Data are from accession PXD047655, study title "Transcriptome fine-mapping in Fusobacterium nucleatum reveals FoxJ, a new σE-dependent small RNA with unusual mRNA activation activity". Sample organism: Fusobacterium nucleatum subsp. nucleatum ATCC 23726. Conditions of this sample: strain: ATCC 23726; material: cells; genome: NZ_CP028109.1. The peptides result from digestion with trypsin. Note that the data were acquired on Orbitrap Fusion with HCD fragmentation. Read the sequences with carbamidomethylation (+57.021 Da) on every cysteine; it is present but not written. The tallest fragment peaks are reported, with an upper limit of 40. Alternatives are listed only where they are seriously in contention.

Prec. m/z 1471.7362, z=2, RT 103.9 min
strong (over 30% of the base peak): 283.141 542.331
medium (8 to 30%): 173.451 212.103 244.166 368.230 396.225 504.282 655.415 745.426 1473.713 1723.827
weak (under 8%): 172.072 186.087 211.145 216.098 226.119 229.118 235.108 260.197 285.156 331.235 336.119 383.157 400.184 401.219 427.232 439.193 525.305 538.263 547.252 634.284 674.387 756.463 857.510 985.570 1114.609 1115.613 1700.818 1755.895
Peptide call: GNIDFSQGVGNVGAYSYVEGATTIPNAIK
Confidence in the match: probable, 90%
Elemental formula: C130H200N34O44
Monoisotopic mass: 2941.4458 Da
Precursor mass error: +4.1 ppm
Bonds covered: 13 of 28
Protein: Autotransporter domain-containing protein (HMPREF0397_1624, D5REI9)
Protein positions: 1572-1600
Species: Fusobacterium nucleatum
Neutral mass: 2941.458 Da
Stretches of unproven order: G1-N2, Q7-V18, G20-A21, P25-N26, I28-K29
Peak identities:
260.197 → y2
331.235 → y3
542.331 → y5
655.415 → y6
756.463 → y7
857.510 → y8
985.570 → y10
1114.609 → y11
172.072 → b2
285.156 → b3
400.184 → b4
547.252 → b5
634.284 → b6
525.305 → y5-NH3
383.157 → b4-NH3
186.087 → int QG
211.145 → int IP
212.103 → int PN
216.098 → int SQ
229.118 → int ID
235.108 → int FS
283.141 → int PNA
396.225 → int IPNA
1115.613 → y11 M+1